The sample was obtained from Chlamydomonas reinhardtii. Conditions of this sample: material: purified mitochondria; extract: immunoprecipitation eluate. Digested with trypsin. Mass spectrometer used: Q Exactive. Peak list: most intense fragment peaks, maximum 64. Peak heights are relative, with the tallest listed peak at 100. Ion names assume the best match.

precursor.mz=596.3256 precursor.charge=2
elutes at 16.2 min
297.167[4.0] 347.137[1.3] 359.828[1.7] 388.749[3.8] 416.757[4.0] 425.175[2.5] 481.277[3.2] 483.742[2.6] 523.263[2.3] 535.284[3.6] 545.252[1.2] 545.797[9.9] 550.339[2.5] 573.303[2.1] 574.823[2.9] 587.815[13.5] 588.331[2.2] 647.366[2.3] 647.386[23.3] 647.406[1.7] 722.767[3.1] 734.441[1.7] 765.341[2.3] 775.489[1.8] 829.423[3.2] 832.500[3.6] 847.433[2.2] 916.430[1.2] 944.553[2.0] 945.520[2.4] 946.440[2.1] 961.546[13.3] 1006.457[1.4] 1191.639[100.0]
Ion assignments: {"y4": 550.339, "y5": 647.386, "y6": 775.489, "y7": 832.500, "y7²⁺": 416.757, "y8": 961.546, "y8²⁺": 481.277, "y9²⁺": 545.797, "b5": 545.252, "parent-NH3²⁺": 587.815, "parent": 1191.639}
Leading candidate: TEEGKPYVLR [very strong, 99%]
Mods: none | Formula: C53H86N14O17 | Mass error: +6.0 ppm | Bond coverage: 6 of 9 | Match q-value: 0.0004 | Neutral mass: 1190.637 Da | Residues whose order the peaks leave open: Y7-R10